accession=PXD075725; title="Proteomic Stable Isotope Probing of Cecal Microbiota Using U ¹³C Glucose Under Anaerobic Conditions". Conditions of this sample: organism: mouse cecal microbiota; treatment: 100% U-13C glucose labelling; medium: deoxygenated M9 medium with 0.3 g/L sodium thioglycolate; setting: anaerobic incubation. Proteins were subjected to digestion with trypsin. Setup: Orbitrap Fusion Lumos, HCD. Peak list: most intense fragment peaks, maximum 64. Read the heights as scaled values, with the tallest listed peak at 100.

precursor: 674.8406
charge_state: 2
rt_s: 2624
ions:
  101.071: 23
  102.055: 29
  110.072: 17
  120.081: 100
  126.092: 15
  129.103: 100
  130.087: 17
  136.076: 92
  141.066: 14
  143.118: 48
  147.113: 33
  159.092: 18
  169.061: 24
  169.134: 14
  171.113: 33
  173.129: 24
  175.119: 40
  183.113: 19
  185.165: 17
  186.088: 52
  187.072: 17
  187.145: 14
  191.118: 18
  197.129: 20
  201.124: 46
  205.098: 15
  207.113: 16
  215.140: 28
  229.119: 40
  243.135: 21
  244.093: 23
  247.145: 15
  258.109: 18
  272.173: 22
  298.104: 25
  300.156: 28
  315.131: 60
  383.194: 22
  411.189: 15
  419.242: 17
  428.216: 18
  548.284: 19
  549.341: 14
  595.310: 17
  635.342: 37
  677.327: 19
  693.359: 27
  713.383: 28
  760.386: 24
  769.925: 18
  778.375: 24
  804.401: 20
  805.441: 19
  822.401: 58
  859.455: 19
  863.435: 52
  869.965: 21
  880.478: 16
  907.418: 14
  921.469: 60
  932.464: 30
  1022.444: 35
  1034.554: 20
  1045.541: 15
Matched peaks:
y1	147.113
y6	693.359
y7	822.401
y8	921.469
y9	1034.554
b2	186.088
b3	315.131
b4	428.216
y1-H2O	129.103
y1-NH3	130.087
b2-NH3	169.061
b3-NH3	298.104
b4-NH3	411.189
imm(E)	102.055
imm(F)	120.081
Interpretation: ANELVEFENGVK
Chance of being right: 0.99
Formula: C59H93N15O21
Monoisotopic mass: 1347.6670 Da
Mass error: -0.3 ppm
Stretches of unproven order: A1-N2, F7-V11